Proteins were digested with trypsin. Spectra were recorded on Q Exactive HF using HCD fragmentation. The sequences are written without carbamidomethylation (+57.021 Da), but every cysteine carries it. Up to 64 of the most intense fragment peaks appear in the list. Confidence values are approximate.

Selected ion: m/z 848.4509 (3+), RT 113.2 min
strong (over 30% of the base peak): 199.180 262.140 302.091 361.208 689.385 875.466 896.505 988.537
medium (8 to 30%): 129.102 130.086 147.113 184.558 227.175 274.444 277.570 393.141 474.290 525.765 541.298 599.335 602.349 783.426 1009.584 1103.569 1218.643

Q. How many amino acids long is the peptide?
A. It has 22 residues.

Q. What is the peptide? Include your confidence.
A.
  LLEKDPSLLSETNDLWSQIVDK 0.90

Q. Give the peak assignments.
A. 129.102 (y1-H2O), 130.086 (y1-NH3), 147.113 (y1), 199.180 (a2), 227.175 (b2), 262.140 (y2), 361.208 (y3), 474.290 (y4), 599.335 (b5), 602.349 (y5), 689.385 (y6), 783.426 (b7), 875.466 (y7), 896.505 (b8), 988.537 (y8), 1009.584 (b9), 1103.569 (y9)

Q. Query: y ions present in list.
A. y1, y2, y3, y4, y5, y6, y7, y8 and y9.